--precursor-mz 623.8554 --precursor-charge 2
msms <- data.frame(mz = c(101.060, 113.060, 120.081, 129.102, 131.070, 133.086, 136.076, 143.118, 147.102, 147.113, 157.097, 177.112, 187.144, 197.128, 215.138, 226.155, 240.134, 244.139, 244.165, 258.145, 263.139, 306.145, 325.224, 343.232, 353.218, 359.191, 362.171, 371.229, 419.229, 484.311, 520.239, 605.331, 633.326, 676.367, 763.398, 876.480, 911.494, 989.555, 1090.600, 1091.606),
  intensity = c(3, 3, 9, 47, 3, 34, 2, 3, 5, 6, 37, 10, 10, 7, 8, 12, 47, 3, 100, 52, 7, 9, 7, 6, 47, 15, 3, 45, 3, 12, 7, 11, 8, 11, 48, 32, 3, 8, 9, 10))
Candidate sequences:
  (carb)-ITLLSAFVDPK, 90%
PTMs: carbamylation on the N-terminus
Elemental formula: C58H95N13O17
Error: -0.5 ppm
Bond coverage: 9 of 10
Neutral mass: 1245.696 Da
Order not fixed by the main ion series: F7-V8
Peak assignments: imm(F) 120.08; a1 129.10; y1 147.11; b1 157.10; TL-CO internal 187.14; TL-H2O internal 197.13; TL internal 215.14; y2-H2O 226.16; b2-H2O 240.13; y2 244.17; b2 258.15; SAF internal 306.15; a3 343.23; b3-H2O 353.22; y3 359.19; FVD internal 362.17; b3 371.23; LSAF internal 419.23; b4 484.31; y5 605.33; y6 676.37; y7 763.40; y8 876.48; y9 989.56; y10 1090.60; y10 M+1 1091.61

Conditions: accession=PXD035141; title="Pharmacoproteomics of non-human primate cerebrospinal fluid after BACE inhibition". The sample was prepared from Macaca mulatta. Sample conditions: material: cerebrospinal fluid. Digestion protease: trypsin. Setup: Q Exactive, HCD.